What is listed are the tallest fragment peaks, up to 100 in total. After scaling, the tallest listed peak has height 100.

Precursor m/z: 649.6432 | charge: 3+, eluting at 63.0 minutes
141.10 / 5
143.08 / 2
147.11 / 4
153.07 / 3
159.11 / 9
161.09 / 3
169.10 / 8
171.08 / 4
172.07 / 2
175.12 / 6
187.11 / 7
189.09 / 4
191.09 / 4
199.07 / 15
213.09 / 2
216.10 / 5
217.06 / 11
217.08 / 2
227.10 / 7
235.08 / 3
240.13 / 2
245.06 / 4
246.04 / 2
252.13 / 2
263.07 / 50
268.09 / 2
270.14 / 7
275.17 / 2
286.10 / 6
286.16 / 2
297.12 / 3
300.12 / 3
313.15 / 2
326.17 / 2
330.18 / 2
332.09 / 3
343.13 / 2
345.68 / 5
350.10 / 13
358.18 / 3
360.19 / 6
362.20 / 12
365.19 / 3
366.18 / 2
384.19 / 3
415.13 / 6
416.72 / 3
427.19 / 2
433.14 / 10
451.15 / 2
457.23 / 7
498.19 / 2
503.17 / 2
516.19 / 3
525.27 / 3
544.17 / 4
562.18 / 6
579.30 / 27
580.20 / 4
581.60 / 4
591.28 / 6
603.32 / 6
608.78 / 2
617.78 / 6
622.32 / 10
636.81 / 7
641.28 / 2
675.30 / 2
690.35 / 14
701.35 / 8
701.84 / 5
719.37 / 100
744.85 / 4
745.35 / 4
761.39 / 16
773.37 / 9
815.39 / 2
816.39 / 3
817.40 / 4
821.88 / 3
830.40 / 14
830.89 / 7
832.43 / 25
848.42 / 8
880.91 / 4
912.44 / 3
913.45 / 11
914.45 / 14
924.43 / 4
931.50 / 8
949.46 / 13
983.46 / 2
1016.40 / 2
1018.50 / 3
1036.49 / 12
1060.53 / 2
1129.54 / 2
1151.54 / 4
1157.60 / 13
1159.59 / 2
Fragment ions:
175.12,y1 +R
603.32,y5
690.35,y6 +S
345.68,y6++
761.39,y7 +A
832.43,y8 +A
416.72,y8++
931.50,y9 +V
1060.53,y10 +E
1157.60,y11 +P
579.30,y11++
636.81,y12++ +D
701.35,y13++ +E
744.85,y14++ +S
773.37,y15++ +G
830.40,y16++ +N
880.91,y17++ +T
924.43,y18++ +S
187.11,b2 +VS
675.30,b7
1016.40,b10 +DPE
815.39,y8-NH3
914.45,y9-NH3
821.88,y16-NH3++
169.10,b2-H2O
270.14,b3-H2O
384.19,b4-H2O
159.11,a2
216.10,ASG internal
326.17,PEV internal
745.35,y14++ isotope
Candidate: VSTNGSEDPEVAASGENKR (confidence 99%)
Precursor error: +5.2 ppm
Intensity explained: 35%
Taxon: Mus musculus
Precursor neutral mass: 1945.908 Da
Stretches of unproven order: G15-K18
Apparently also in the isolation window: M[Oxidation]DSTEPPYSQK, 2+, precursor 649.78. Ions: y1 147.11, b2 263.07, y2 275.17, b3 350.10, y3 362.20, b4 451.15, y4 525.27, b5 580.20, y5 622.32, y6 719.37, y7 848.42, y8 949.46, y9 1036.49

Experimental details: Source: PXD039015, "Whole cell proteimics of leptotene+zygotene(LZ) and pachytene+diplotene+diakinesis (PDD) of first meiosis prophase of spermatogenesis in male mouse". The sample derives from Mus musculus. For digestion, trypsin was used. Note that the data were acquired on Q Exactive Plus with HCD fragmentation.